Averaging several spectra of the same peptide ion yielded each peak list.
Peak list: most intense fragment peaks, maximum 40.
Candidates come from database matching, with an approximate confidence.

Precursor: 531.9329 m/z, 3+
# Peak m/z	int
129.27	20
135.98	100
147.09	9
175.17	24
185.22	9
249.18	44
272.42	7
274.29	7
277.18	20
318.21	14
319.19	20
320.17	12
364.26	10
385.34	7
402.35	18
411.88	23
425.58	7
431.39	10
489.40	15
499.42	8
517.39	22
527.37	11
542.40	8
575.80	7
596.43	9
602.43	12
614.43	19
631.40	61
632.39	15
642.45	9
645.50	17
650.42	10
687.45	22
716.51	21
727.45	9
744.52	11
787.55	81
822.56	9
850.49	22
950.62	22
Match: LLHYC(+57.02)YLNDQVR
How sure: 99%
Modified residues: carbamidomethylation on C5
Cleavages seen: 8 of 11
Order not fixed by the main ion series: L1-Y4
Peak identities:
immonium Y	135.98
y(1)	175.17
y(2)	274.29
y(3)-NH3	385.34
y(3)	402.35
b(6)++	425.58
y(4)	517.39
b(4)	527.37
y(5)-NH3	614.43
y(5)	631.40
y(5) M+1	632.39
b(5)	687.45
y(6)-NH3	727.45
y(6)	744.52
b(6)	850.49

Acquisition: The sample material stems from Zea mays. Fragmented by HCD. Expect fragment mass errors of up to 0.5 m/z.